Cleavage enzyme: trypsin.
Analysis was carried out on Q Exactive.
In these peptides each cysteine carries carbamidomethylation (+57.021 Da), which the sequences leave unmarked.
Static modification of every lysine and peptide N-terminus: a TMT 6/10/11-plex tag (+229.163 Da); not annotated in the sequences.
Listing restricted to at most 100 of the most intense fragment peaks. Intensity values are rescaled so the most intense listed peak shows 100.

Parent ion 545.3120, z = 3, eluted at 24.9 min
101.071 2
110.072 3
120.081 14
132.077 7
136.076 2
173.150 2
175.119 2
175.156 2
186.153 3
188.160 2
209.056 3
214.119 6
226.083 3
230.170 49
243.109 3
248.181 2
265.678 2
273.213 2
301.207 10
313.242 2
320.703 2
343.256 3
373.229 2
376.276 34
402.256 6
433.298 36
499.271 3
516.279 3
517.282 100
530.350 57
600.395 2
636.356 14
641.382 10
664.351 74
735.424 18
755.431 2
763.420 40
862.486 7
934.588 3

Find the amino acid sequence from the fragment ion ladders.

The precursor is at m/z 545.3120, its charge is 3+, and its neutral mass is 1632.914 Da.

y series (read from the C-terminus; start 19.018, water plus a proton):
y1 376.276: +357.258 = K(+229.16)
y2 433.298: +57.022 = G
y3 530.350: +97.052 = P
Gap between the last y ion and the whole peptide (MH+): 1103.57 = an open gap

b fragments, read from the N-terminus, starting with one proton (1.007):
b1 301.207: +300.200 = A with the terminal +229.16
b2 402.256: +101.049 = T
b3 517.282: +115.026 = D
b4 664.351: +147.069 = F
b5 763.420: +99.069 = V
b6 862.486: +99.066 = V

From b 862.486, y 530.350 and the neutral mass: 242.09 = a gap consistent with N + Q

These steps get as far as ATDFVV[242.09 Da]PGK, leaving the gaps open.

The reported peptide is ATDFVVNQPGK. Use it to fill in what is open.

NQ weighs 242.102, for the gap of 242.09.
Whole peptide: calculated 1632.924 Da, measured 1632.914.

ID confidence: 99%
Ion assignments:
  101.07 imm Q
  120.08 imm F
  214.12 internal VN
  230.17 intact tag
  243.11 internal NQ
  265.68 y3++
  273.21 a1
  301.21 b1
  376.28 y1
  402.26 b2
  433.30 y2
  499.27 b3-H2O
  517.28 b3
  530.35 y3
  636.36 a4
  641.38 y4-NH3
  664.35 b4
  735.42 a5
  755.43 y5-NH3
  763.42 b5
  862.49 b6